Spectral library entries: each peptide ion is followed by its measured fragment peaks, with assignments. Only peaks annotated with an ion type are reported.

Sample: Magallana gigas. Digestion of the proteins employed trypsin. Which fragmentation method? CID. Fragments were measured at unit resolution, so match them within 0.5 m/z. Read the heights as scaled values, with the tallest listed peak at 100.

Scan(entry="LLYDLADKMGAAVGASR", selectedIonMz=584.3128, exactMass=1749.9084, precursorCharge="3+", mz_array=[390.33, 489.37, 560.55, 567.41, 596.38, 631.85, 681.51, 710.09, 745.74, 763.18], intensity_array=[57, 30, 20, 41, 7, 35, 100, 23, 14, 11], ion=["y4 or b3", "y5", "y6", "y12²⁺", "b11²⁺", "b12²⁺", "y14²⁺ or b13²⁺", "b14²⁺", "b15²⁺", "y15²⁺"])
Match probability: 0.99

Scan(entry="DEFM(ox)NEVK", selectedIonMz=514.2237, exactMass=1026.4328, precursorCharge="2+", mz_array=[147.22, 217.16, 245.06, 392.39, 489.41, 505.11, 521.26, 539.23, 636.48, 637.61, 782.58, 783.41, 784.44, 863.31, 864.35, 881.42, 882.35], intensity_array=[5, 17, 35, 30, 25, 57, 4, 10, 26, 8, 27, 100, 19, 7, 15, 18, 8], ion=["y1", "a2", "b2", "b3 or y6²⁺", "y4", "prec-H2O²⁺", "b4-H2O", "b4", "y5", "y5+i", "b6", "y6", "y6+i", "b7-H2O", "b7-NH3", "b7", "b7+i"])
Match probability: 0.99

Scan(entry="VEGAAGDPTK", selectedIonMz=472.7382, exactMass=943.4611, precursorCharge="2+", mz_array=[201.20, 229.12, 286.27, 329.21, 345.25, 357.21, 358.40, 410.22, 423.43, 428.32, 429.48, 460.38, 464.06, 517.31, 518.27, 588.35, 589.41, 600.34, 659.44, 716.41, 717.43, 798.41, 845.56], intensity_array=[13, 27, 4, 5, 10, 13, 2, 2, 2, 8, 2, 5, 43, 19, 1, 27, 3, 7, 4, 100, 12, 2, 4], ion=["a2", "b2", "b3", "a4", "y3", "b4", "b4+i", "b5-H2O", "y9²⁺", "b5", "b5+i", "y4", "prec-H2O²⁺", "y5", "y5+i", "y6", "y6+i", "b7", "y7", "y8", "y8+i", "b9", "y9"])
Match probability: 0.99